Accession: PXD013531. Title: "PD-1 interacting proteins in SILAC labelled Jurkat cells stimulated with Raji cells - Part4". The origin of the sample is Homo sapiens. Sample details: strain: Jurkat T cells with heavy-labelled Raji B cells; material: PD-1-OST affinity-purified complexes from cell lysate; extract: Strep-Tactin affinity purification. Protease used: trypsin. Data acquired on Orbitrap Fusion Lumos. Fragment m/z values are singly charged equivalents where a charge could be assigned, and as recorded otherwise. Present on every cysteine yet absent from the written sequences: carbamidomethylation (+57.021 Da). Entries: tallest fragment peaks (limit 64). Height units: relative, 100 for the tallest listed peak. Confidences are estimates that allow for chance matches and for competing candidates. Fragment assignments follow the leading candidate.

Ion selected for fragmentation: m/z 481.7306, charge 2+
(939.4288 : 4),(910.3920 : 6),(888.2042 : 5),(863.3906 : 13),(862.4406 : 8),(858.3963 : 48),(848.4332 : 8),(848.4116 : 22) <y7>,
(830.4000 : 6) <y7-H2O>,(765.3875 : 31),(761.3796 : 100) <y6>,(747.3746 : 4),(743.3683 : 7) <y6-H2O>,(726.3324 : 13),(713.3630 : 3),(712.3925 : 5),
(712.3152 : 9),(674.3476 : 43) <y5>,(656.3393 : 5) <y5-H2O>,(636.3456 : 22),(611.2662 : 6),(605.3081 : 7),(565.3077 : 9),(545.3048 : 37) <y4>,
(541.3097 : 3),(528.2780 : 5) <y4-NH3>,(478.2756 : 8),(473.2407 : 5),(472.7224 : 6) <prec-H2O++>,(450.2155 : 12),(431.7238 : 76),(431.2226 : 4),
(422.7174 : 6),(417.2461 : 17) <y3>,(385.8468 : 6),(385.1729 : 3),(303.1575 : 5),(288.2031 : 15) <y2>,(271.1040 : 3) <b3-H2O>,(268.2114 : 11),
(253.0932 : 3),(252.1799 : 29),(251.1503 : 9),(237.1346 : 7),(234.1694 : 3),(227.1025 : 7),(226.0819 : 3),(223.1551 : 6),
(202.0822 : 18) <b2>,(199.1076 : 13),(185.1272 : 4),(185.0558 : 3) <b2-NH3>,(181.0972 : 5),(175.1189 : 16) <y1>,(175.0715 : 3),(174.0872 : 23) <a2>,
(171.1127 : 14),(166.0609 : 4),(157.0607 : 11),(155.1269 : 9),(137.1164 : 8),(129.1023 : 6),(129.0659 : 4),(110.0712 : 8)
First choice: NSSEQELR
How sure: high, 99%
Alternative assignments: n/a
Modified residues: none | Elemental formula: C37H63N13O17 | Mass error: +0.2 ppm | Intensity explained: 40% | Source protein: Endophilin-B1 (SH3GLB1, Q9Y371) | Residues: 189-196 | Precursor neutral mass: 961.447 Da | Order not fixed by the main ion series: none